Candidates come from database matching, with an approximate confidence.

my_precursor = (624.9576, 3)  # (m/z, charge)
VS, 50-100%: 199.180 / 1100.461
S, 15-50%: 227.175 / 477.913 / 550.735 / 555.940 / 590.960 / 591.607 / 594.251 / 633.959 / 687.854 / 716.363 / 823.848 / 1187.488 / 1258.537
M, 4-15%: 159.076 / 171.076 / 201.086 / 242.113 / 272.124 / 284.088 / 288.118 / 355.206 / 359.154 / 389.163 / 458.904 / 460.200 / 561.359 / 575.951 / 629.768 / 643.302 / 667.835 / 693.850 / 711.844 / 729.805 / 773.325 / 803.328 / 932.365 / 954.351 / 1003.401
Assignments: 159.08 = internal-SA | 199.18 = a2 | 201.09 = internal-AE | 227.18 = b2 | 272.12 = internal-AEA | 288.12 = internal-SAE | 355.21 = y3 | 359.15 = internal-SAEA | 389.16 = internal-TSAE | 550.74 = y9^2+ | 594.25 = y10^2+ | 629.77 = y11^2+ | 643.30 = y5 | 729.81 = y13^2+ | 773.33 = y14^2+ | 803.33 = y6 | 823.85 = y15^2+ | 932.37 = y7 | 1003.40 = y8 | 1100.46 = y9 | 1187.49 = y10 | 1258.54 = y11
Peptide: IITSAEASPAEC(+57.02)C(+57.02)QHAK, 99%
PTMs: carbamidomethylation on C12 and carbamidomethylation on C13; Calculated mass: 1871.8506 Da; Error: +0.2 ppm; Matched intensity: 64%; Bond coverage: 11 of 16; Species: Homo sapiens; Measured neutral mass: 1871.851 Da; Order taken from the database: A5-E6, C13-Q14, H15-K17

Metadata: Source organism: Homo sapiens. Recorded for this sample: strain: NB4; material: cells; medium: RPMI-1640; method: label-free nanoLC-MS/MS, Q Exactive, Top10 HCD. Fragmentation | HCD.